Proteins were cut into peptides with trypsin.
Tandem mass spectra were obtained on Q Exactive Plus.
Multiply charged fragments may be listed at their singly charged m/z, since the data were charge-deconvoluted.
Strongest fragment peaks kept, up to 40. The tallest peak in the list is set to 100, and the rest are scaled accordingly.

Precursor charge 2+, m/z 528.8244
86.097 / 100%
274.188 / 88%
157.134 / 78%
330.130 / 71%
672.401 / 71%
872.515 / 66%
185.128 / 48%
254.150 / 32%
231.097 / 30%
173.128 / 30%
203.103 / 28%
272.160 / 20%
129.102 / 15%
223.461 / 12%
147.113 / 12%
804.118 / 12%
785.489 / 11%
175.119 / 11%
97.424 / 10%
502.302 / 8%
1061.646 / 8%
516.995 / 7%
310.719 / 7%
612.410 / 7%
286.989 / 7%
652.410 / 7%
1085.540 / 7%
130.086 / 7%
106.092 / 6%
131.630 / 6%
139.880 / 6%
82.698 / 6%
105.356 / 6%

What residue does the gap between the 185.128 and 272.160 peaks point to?
The separation is 87.032, consistent with serine (S) at residue mass 87.032.

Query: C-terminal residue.
It is arginine (R).

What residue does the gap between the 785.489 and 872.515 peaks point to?
The residue matching the gap of 87.026 is serine (S), residue mass 87.032.

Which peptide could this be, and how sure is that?
- ALSLGILDVR [99%]

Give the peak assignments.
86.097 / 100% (imm L/I)
274.188 / 88% (y2)
157.134 / 78% (a2)
330.130 / 71% (?)
672.401 / 71% (y6)
872.515 / 66% (y8)
185.128 / 48% (b2)
254.150 / 32% (b3-H2O)
231.097 / 30% (?)
173.128 / 30% (?)
203.103 / 28% (?)
272.160 / 20% (b3)
129.102 / 15% (?)
223.461 / 12% (?)
147.113 / 12% (?)
804.118 / 12% (?)
785.489 / 11% (y7)
175.119 / 11% (y1)
97.424 / 10% (?)
502.302 / 8% (y4)
1061.646 / 8% (?)
516.995 / 7% (?)
310.719 / 7% (?)
612.410 / 7% (?)
286.989 / 7% (?)
652.410 / 7% (?)
1085.540 / 7% (?)
130.086 / 7% (?)
106.092 / 6% (?)
131.630 / 6% (?)
139.880 / 6% (?)
82.698 / 6% (?)
105.356 / 6% (?)

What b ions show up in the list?
b2 and b3.

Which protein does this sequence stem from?
Putative [LysW]-lysine/[LysW]-ornithine hydrolase (lysK, A0A060HLK9), residues 290 to 299.

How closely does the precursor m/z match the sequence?
Calculated m/z: 528.8242; error: +0.3 ppm.